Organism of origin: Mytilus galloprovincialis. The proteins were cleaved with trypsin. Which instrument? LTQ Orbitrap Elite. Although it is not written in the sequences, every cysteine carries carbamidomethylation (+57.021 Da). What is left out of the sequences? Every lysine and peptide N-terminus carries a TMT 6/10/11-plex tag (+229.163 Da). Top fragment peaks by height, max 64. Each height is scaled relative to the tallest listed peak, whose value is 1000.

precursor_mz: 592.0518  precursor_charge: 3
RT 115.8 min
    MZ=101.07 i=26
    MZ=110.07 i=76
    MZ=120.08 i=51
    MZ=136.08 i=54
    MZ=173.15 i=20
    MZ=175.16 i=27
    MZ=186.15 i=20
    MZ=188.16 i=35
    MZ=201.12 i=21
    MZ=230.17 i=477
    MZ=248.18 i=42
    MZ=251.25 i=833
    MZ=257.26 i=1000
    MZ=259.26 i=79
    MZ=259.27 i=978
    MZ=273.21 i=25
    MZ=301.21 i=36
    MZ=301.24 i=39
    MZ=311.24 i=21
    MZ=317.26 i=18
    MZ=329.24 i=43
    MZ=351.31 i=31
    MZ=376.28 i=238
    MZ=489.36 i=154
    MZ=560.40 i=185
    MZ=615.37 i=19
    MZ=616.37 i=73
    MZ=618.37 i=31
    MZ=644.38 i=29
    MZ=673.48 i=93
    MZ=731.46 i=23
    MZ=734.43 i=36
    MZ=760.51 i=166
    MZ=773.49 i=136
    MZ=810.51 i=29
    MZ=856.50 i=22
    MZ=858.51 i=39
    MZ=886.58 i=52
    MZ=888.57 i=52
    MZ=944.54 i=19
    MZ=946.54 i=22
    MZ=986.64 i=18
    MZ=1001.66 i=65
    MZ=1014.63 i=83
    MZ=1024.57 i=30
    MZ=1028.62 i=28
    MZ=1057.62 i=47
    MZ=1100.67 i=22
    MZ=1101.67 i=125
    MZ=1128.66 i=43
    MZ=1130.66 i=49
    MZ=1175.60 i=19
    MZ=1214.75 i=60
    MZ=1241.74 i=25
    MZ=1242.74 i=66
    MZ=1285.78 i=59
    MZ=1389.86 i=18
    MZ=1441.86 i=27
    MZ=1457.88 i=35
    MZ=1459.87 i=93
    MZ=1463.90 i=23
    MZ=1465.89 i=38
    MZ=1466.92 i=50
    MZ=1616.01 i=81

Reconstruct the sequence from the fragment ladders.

Since the precursor at m/z 592.0518 has charge 3+, its neutral mass is 1773.134 Da.

y ions in order from the C-terminus, measured from water plus a proton (19.018):
y1 376.28: +357.26 = K(+229.16)
y2 489.36: +113.08 = L/I
y3 560.40: +71.04 = A
y4 673.48: +113.08 = L/I
y5 760.51: +87.03 = S
y6 888.57: +128.06 = Q
y7 1001.66: +113.09 = L/I
Step from the last y ion to MH+: 772.48 = a gap that could be K(+229.16) + W, after taking off the terminal +229.16

Stepping through the b ions from the N-terminus, beginning from a proton (1.007):
b1 301.21: +300.20 = A with the terminal +229.16
b3 773.49: +472.28 = a gap that could be D + K(+229.16)
b4 886.58: +113.09 = L/I
b5 1014.63: +128.05 = Q
b6 1101.67: +87.04 = S
b7 1214.75: +113.08 = L/I
b8 1285.78: +71.03 = A
How far from the last b ion to MH+ minus water? 470.35 = a gap that could be K(+229.16) + L/I

From these steps alone: A(472.28 Da)LQSLALK. Any L could be I.

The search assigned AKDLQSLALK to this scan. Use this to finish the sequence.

472.28 = K(+229.16)D (calculated 472.285)
The peptide's calculated mass is 1773.133 Da.

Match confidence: 99%
Ion assignments: 230.17 -> whole tag; 376.28 -> y(1); 560.40 -> y(3); 760.51 -> y(5); 489.36 -> y(2); 773.49 -> b(3); 1101.67 -> b(6); 673.48 -> y(4); 1014.63 -> b(5); 1001.66 -> y(7); 1214.75 -> b(7); 1285.78 -> b(8); 886.58 -> b(4); 888.57 -> y(6); 301.21 -> b(1); 101.07 -> imm Q; 273.21 -> a(1); 986.64 -> a(5)